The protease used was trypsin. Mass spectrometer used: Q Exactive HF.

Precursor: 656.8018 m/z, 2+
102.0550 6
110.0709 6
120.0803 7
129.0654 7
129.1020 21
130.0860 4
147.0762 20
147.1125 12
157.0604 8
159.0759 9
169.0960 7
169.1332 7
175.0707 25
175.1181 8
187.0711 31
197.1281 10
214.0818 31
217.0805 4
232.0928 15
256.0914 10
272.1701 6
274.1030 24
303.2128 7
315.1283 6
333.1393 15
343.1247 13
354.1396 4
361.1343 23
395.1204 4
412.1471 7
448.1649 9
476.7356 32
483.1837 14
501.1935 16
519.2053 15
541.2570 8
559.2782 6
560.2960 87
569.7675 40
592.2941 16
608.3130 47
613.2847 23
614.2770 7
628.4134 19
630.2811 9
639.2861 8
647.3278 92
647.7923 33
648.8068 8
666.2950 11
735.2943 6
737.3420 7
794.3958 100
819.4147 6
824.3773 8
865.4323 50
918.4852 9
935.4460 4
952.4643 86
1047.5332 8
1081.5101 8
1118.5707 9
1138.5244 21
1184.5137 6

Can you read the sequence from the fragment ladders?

Converting the precursor at m/z 656.8018 (2+) to neutral mass gives 1311.589 Da.

The y ions, taken from the C-terminus, build up from water plus a proton (19.018):
y1 147.1125: +128.0947 = K
y2 303.2128: +156.1003 = R
y4 560.2960: +257.0832 = a gap that fits C(+57.02) + P, or E + Q (order open)
y5 647.3278: +87.0318 = S
y6 794.3958: +147.0680 = F
y7 865.4323: +71.0365 = A
y8 952.4643: +87.0320 = S
y9 1081.5101: +129.0458 = E
y10 1138.5244: +57.0143 = G
Beyond the last y ion, up to the whole peptide (MH+): 174.07 = a gap consistent with S + S

b ladder, read from the N-terminal end, beginning with a proton (1.007):
b2 175.0707: +174.0634 = a gap consistent with S + S
b3 232.0928: +57.0221 = G
b4 361.1343: +129.0415 = E
b5 448.1649: +87.0306 = S
b6 519.2053: +71.0404 = A

That gives [174.0634]GESAFS[257.0832]RK; these steps do not settle the rest.

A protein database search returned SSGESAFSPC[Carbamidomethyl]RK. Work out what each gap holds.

SS weighs 174.064, for the gap of 174.0634.
PC[Carbamidomethyl] weighs 257.083, for the gap of 257.0832.
Whole peptide: calculated 1311.588 Da, measured 1311.589.

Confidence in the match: 99%
What each peak is: 794.3958 [y6+]; 647.3278 [y5+]; 560.2960 [y4+]; 952.4643 [y8+]; 865.4323 [y7+]; 569.7675 [y10++]; 647.7923 [p-H2O++]; 476.7356 [y8++]; 187.0711 [GE internal]; 214.0818 [b3-H2O+]; 175.0707 [b2+]; 274.1030 [SGE internal]; 361.1343 [b4+]; 613.2847 [y11++]; 129.1020 [y1-H2O+]; 1138.5244 [y10+]; 147.0762 [a2+]; 501.1935 [b6-H2O+]; 333.1393 [a4+]; 232.0928 [b3+]; 519.2053 [b6+]; 343.1247 [b4-H2O+]; 147.1125 [y1+]; 256.0914 [SGE-H2O internal]; 448.1649 [b5+]; 159.0759 [SA internal]; 1081.5101 [y9+]; 157.0604 [b2-H2O+]; 541.2570 [y9++]; 303.2128 [y2+]; 120.0803 [imm. F]; 102.0550 [imm. E]; 735.2943 [b8-H2O+]; 130.0860 [y1-NH3+]; 217.0805 [ES internal]; 935.4460 [y8-NH3+]